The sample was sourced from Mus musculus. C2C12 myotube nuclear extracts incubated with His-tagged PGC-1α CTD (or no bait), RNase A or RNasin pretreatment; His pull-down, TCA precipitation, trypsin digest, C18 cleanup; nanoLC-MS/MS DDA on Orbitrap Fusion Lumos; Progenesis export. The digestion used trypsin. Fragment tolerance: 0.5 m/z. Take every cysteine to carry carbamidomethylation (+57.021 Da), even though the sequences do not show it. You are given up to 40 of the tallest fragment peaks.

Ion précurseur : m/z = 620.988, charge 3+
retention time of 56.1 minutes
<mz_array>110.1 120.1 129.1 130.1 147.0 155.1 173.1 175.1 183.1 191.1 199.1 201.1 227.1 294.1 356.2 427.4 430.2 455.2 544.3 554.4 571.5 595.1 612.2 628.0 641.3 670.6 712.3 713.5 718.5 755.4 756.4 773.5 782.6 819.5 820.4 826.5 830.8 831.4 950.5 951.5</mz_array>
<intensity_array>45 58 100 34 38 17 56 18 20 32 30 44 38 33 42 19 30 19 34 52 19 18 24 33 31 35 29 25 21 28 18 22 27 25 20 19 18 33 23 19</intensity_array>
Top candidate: LSPEEVQKNYEHLFK
Match confidence: 99%
Close rivals: none in contention
Mods: none; Formula: C85H129N21O26; Bond coverage: 7 of 14; Precursor neutral mass: 1859.942 Da
Annotation:
| m/z | ion |
|---|---|
| 110.1 | H immonium |
| 120.1 | F immonium |
| 129.1 | y1-H2O |
| 147.0 | y1 |
| 173.1 | a2 |
| 183.1 | b2-H2O |
| 201.1 | b2 |
| 294.1 | y2 |
| 427.4 | b4 |
| 544.3 | y4 |
| 554.4 | y13^3 |
| 595.1 | b10^2 or y9-H2O^2 |
| 773.5 | y12-H2O^2 |
| 782.6 | y12^2 |
| 819.5 | y6-NH3 |
| 831.4 | y13^2 |
| 950.5 | y7 |